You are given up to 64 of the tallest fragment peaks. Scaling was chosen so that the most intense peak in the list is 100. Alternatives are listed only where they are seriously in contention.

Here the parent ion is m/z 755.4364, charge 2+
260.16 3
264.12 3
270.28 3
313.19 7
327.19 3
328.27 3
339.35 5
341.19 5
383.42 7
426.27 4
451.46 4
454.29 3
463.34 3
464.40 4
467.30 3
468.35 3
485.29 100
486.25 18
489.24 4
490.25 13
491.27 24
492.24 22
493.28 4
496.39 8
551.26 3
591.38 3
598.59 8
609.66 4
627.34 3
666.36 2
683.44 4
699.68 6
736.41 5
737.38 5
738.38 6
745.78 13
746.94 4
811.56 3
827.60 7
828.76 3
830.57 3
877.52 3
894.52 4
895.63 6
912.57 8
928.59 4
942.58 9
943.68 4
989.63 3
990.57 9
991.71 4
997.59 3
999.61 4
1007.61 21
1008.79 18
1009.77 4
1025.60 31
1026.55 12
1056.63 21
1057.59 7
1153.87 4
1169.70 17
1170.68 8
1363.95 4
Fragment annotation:
- y2, 260.16
- y4, 485.29
- y5, 598.59
- y7, 827.60
- y8, 942.58
- y9, 1056.63
- y10, 1169.70
- b4, 341.19
- b5, 454.29
- b7, 683.44
- b8, 811.56
- b9, 912.57
- b10, 1025.60
- b13, 1363.95
- y4-H2O, 467.30
- y4-NH3, 468.35
- b7-NH3, 666.36
- b9-H2O, 894.52
- b10-H2O, 1007.61
- a4, 313.19
- a5, 426.27
- a10, 997.59
- y4 iso1, 486.25
- y7 iso1, 828.76
- y8 iso1, 943.68
- b10 iso1, 1026.55
- y9 iso1, 1057.59
- y10 iso1, 1170.68
Plausible peptides: {"LGGIINDQTIPQLK": "99%"}
Formula: C67H116N18O21; Explained intensity: 59%; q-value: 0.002; Organism: Thermaerobacillus caldiproteolyticus; Cleavage: one end was not made by the enzyme

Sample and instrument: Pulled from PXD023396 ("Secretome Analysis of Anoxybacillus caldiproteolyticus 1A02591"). Sample: Thermaerobacillus caldiproteolyticus. The sample: strain: 1A02591; material: culture supernatant (secretome); medium: casein medium (0.3% casein, 0.2% yeast extract, artificial seawater, pH 7.5); time: 12 h growth at 55°C; extract: TCA/acetone precipitated proteins, trypsin digest; genome: JAEILW000000000. Proteins were cut into peptides with trypsin. The instrument in this experiment was LTQ Orbitrap Elite; ions were fragmented by CID. Low-resolution MS/MS; allow 0.5 m/z on fragment masses.